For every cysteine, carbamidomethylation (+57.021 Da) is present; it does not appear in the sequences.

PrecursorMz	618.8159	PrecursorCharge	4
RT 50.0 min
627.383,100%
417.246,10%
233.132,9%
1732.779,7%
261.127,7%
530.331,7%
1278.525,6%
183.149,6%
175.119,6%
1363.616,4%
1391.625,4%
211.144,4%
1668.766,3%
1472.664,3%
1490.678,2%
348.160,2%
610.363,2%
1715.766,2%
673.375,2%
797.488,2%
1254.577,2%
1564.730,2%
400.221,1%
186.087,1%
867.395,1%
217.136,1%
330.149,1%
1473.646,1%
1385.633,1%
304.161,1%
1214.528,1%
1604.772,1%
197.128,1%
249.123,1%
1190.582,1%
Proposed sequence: M[Oxidation]LSMSNM[Oxidation]KHDAIVGQGIPIIER
Confidence in the match: 0.60
Next best: M[Oxidation]LSM[Oxidation]SNMKHDAIVGQGIPIIER, probability 0.40
The site of the modification is ambiguous.
Annotation (best match): 175.119 y1+; 183.149 internal IP-CO; 186.087 internal GQ; 197.128 b2-CH4SO+; 211.144 internal IP; 233.132 a2+; 261.127 b2+; 304.161 y2+; 330.149 b3-H2O+; 348.160 b3+; 400.221 y3-NH3+; 417.246 y3+; 530.331 y4+; 627.383 y5+; 797.488 y7+; 1214.528 b11-CH4SO+; 1278.525 b11+; 1472.664 b13-H2O+; 1473.646 b13-NH3+; 1490.678 b13+; 1715.766 b16-NH3+; 1732.779 b16+

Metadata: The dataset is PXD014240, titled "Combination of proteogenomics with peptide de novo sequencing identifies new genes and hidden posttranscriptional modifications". Species of origin: Sordaria macrospora. Protease: trypsin.